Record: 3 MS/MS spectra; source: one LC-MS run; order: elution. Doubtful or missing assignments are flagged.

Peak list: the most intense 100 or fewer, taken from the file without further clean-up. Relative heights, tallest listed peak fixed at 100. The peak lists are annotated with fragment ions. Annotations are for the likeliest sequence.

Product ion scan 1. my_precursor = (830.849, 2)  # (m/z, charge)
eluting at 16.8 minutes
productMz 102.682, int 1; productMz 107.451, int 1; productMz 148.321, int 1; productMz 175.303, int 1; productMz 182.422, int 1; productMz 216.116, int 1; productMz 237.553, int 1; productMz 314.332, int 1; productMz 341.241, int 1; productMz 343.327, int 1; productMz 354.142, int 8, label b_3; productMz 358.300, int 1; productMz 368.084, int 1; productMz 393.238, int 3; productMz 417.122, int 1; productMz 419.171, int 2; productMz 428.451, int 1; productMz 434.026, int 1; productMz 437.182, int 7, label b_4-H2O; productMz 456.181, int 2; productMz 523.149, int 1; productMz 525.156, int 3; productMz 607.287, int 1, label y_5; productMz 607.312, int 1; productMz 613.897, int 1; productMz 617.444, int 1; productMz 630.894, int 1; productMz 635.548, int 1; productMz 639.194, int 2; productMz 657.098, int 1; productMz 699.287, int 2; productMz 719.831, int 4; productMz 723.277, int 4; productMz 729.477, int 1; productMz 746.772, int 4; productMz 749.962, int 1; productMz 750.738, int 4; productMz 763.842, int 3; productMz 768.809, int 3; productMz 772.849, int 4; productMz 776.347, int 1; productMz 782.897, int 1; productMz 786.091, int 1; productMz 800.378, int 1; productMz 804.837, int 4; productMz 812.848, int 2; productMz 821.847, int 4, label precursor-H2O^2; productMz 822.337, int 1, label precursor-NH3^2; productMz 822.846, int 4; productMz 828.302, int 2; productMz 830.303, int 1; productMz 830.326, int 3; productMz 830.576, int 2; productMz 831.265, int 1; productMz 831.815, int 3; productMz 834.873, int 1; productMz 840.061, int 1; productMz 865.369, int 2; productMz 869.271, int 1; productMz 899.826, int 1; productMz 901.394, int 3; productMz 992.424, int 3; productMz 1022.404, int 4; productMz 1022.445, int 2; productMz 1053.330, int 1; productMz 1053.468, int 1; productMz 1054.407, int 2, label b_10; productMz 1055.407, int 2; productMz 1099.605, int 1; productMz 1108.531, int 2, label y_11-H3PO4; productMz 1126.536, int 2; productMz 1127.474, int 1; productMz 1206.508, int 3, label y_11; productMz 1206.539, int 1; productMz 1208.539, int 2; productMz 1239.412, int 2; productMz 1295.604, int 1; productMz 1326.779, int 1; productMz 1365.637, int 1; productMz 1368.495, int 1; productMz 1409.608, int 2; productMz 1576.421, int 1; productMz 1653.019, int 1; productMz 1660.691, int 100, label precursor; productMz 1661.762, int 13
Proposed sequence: DHTTPSENGDVPS[Phospho]PK, strong, 90%

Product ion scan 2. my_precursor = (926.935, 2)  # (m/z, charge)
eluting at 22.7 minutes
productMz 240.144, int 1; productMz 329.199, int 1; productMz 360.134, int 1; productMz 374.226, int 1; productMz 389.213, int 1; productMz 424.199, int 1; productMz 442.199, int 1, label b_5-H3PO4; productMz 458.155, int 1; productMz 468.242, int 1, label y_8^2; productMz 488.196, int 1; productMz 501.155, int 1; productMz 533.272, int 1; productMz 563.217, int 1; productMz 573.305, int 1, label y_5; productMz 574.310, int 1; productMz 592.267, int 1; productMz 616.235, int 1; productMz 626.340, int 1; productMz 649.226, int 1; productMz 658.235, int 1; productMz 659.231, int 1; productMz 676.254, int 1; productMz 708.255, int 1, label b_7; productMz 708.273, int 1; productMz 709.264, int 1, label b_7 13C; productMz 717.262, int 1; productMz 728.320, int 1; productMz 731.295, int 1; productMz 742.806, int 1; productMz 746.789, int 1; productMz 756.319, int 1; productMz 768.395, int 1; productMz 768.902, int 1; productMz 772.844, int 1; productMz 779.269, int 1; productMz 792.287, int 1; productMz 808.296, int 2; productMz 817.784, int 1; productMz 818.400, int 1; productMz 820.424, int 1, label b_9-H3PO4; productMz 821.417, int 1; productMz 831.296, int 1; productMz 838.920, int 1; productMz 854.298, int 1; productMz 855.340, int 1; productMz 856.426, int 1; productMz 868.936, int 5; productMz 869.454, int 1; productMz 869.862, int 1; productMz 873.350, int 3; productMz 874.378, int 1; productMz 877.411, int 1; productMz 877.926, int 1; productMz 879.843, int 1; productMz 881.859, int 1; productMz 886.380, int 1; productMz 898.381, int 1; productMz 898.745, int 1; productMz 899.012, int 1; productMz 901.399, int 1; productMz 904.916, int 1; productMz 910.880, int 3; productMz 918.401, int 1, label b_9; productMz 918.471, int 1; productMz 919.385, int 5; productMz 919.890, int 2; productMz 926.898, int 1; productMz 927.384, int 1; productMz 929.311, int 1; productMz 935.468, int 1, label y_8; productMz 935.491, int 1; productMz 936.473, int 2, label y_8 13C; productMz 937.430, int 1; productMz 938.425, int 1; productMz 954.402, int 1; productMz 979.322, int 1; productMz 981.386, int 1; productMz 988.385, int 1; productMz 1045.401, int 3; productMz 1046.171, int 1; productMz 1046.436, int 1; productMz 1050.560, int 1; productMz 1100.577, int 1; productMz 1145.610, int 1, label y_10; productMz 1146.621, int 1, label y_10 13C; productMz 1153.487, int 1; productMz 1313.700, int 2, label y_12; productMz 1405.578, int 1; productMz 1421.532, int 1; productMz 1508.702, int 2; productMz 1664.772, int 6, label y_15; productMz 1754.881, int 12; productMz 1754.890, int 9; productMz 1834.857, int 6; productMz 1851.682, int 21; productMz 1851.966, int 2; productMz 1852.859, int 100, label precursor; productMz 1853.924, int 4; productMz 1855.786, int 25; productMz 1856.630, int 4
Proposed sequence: TSPSS[Phospho]PAPLPHQEATPR, very weak, 35%; TSPS[Phospho]SPAPLPHQEATPR, very weak, 20%; TS[Phospho]PSSPAPLPHQEATPR, very weak, 20%; T[Phospho]SPSSPAPLPHQEATPR, very weak, 10%
Positional isomers that this scan does not fully resolve.

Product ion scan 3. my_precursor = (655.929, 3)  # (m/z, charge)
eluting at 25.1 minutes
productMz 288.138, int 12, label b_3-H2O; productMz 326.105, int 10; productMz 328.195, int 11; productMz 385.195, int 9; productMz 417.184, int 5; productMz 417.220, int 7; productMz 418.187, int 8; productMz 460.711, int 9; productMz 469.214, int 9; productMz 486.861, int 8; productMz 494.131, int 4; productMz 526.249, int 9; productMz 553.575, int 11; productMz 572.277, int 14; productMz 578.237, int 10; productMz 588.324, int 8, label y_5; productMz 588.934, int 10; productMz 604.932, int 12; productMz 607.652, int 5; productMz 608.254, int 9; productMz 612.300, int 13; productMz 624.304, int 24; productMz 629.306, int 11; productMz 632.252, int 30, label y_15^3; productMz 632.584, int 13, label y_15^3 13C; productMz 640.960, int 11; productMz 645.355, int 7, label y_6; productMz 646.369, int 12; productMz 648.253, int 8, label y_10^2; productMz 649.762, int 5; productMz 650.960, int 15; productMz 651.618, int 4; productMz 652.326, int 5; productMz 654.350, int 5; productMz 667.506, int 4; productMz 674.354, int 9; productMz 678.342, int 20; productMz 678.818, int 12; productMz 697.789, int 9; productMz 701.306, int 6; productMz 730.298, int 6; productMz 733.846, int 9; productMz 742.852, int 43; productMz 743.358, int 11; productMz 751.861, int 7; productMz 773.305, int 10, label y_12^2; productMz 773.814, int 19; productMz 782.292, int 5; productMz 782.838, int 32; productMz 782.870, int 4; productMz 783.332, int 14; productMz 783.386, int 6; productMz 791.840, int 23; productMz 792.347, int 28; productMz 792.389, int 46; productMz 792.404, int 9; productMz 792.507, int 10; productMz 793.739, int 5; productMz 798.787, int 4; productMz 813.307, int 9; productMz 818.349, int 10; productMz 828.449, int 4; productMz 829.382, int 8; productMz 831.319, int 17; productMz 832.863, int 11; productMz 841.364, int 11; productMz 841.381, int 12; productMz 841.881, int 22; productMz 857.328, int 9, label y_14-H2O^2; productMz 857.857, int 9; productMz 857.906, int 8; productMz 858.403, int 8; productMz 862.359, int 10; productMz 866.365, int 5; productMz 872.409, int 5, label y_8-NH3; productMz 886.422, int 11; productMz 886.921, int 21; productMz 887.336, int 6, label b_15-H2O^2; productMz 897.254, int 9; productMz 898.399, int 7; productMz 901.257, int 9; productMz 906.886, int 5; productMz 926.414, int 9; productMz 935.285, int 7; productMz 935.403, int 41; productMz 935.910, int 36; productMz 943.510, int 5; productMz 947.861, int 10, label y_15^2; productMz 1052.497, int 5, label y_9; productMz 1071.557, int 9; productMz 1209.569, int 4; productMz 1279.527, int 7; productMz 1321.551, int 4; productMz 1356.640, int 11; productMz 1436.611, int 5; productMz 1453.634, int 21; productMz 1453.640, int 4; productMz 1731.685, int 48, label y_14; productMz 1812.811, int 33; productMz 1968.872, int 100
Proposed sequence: AYADSYY[Phospho]YEDGGMKPR, moderate, 65%; AYADSYYY[Phospho]EDGGMKPR, very weak, 15%; AYADSY[Phospho]YYEDGGMKPR, very weak, 5%
Positional isomers that this scan does not fully resolve.

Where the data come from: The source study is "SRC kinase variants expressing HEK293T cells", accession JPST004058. Material from Homo sapiens was analysed. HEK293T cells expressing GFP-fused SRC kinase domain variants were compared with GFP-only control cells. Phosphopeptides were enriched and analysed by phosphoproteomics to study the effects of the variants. Sample details: strain: HEK293T; material: cell lysate; extract: TiO2 phosphopeptide enrichment. Proteins were digested with trypsin.